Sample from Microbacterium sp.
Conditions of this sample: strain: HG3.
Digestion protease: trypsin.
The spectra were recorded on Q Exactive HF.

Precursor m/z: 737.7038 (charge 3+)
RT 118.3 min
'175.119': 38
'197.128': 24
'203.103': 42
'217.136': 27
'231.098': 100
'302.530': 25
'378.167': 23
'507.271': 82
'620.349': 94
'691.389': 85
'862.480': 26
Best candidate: TEFEPWREAFNLALGGFAR
Match confidence: 90%
Mods: none; Elemental formula: C103H147N27O28; Explained intensity: 82%; Bond coverage: 6 of 18
Identified fragments: {"y1": 175.12, "a2": 203.10, "b2": 231.10, "b3": 378.17, "y5": 507.27, "y6": 620.35, "y7": 691.39}